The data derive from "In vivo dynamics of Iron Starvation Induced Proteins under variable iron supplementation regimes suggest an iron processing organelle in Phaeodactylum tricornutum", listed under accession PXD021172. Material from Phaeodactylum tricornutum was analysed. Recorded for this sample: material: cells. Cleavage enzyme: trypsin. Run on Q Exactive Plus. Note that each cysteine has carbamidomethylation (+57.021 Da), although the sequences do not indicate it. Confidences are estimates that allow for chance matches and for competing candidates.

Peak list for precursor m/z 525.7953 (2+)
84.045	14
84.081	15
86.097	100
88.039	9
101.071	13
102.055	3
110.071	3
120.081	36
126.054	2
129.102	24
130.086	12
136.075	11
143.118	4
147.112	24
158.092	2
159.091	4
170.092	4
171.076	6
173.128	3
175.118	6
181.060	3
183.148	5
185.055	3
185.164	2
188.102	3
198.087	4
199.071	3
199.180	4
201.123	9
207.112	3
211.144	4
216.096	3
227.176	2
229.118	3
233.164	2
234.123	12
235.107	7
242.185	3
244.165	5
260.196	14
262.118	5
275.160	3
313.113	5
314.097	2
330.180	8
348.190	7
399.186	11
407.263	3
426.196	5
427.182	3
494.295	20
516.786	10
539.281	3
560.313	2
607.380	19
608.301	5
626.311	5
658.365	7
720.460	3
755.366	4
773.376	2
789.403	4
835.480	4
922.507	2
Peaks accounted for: 147.112 y1; 260.196 y2; 407.263 y3; 494.295 y4; 607.380 y5; 720.460 y6; 835.480 y7; 922.507 y8; 216.096 b2; 129.102 y1-H2O; 130.086 y1-NH3; 242.185 y2-H2O; 198.087 b2-H2O; 199.071 b2-NH3; 313.113 b3-H2O; 314.097 b3-NH3; 426.196 b4-H2O; 427.182 b4-NH3; 539.281 b5-H2O; 626.311 b6-H2O; 773.376 b7-H2O; 101.071 a1; 188.102 a2; 516.786 prec-H2O^2; 173.128 int. IS-CO; 199.180 int. II-CO; 201.123 int. IS; 207.112 int. SF-CO; 227.176 int. II; 229.118 int. DI; 235.107 int. SF; 330.180 int. ISF-H2O; 348.190 int. ISF; 84.045 imm(Q-NH3); 84.081 imm(K-NH3); 86.097 imm(L/I); 88.039 imm(D); 120.081 imm(F)
Peptide candidates:
1. QSDIISFLK (near certain, 99%)
Modifications: none
Molecular formula: C48H79N11O15
Calculated monoisotopic mass: 1049.5757 Da
Matched intensity: 77%
Bond coverage: 8 of 8
From protein: CRAL-TRIO domain-containing protein (PHATRDRAFT_44766, B7FVK1)
Organism: Phaeodactylum tricornutum
Precursor neutral mass: 1049.576 Da
Order not fixed by the main ion series: none